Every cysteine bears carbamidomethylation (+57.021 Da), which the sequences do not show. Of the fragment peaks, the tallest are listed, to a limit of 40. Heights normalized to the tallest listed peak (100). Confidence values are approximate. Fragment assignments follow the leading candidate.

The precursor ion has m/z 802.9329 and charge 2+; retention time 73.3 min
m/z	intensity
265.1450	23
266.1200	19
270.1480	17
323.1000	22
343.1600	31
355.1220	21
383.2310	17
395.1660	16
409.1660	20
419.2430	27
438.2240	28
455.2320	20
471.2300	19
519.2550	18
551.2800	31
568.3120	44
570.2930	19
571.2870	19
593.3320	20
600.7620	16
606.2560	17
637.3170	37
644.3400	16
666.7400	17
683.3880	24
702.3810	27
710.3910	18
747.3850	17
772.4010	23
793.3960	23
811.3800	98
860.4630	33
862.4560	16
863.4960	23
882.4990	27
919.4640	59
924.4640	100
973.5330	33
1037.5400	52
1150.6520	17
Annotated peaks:
  383.2310 internal-PTAL
  419.2430 y3+
  455.2320 b5+
  551.2800 b6-NH3+
  568.3120 b6+
  637.3170 y5+
  710.3910 y13++
  747.3850 y7-CH4SO+
  811.3800 y7+
  860.4630 y8-CH4SO+
  863.4960 b9-H2O+
  924.4640 y8+
  1037.5400 y9+
  1150.6520 y10+
Possible peptides:
1) ANPTALLLSSAM[+15.9949]MLR	0.80
2) ANPTALLLSSAMM[+15.9949]LR	0.15
Same sequence; the site is what is uncertain.

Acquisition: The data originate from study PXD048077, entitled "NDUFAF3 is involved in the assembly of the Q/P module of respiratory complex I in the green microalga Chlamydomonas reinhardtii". Sample organism: Chlamydomonas reinhardtii. The study asks how mitochondrial complex I, including the ferredoxin bridge and carbonic anhydrase domain, is assembled in Chlamydomonas reinhardtii, focusing on the assembly factor NDUFAF3. Mitochondria from a strain with C-terminally 3xFLAG-tagged NDUFAF3 were used for anti-FLAG immunoprecipitations, compared with wild-type mitochondria. Protein G immunoprecipitations with or without TYKY antibodies were also run, and interacting proteins were identified by mass spectrometry. Digested with trypsin. Instrument used: Q Exactive.